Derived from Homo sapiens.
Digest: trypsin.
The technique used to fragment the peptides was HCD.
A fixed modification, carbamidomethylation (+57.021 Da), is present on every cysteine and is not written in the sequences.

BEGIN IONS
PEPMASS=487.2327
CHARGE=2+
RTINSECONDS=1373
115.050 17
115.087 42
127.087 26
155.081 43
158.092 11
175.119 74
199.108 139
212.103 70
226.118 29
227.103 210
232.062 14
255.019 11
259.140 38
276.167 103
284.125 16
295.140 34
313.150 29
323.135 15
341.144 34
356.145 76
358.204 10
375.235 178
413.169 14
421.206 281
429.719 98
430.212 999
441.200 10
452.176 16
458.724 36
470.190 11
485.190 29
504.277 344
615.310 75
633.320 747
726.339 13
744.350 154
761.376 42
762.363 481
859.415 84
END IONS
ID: GGPQ[+0.9840]EEVTR 99%
Chemical formula: C39H64N12O17; Monoisotopic mass: 972.4512 Da; Precursor mass error: -0.4 ppm; Explained intensity: 93%; Cleavages seen: 8 of 8; Protein: Zinc finger and SCAN domain-containing protein 2 (ZSCAN2, Q7Z7L9); Precursor neutral mass: 972.451 Da; Order not fixed by the main ion series: none
Annotated peaks:
175.119  y1
276.167  y2
375.235  y3
504.277  y4
633.320  y5
762.363  y6
859.415  y7
430.212  y7^2
458.724  y8^2
115.050  b2
212.103  b3
341.144  b4
470.190  b5
158.092  y1-NH3
259.140  y2-NH3
615.310  y5-H2O
744.350  y6-H2O
421.206  y7-H2O^2
323.135  b4-H2O
452.176  b5-H2O
313.150  a4
127.087  int. GP-CO
155.081  int. GP
199.108  int. PQ[+0.9840]-CO
227.103  int. PQ[+0.9840]
284.125  int. GPQ[+0.9840]
356.145  int. PQ[+0.9840]E
413.169  int. GPQ[+0.9840]E
485.190  int. PQ[+0.9840]EE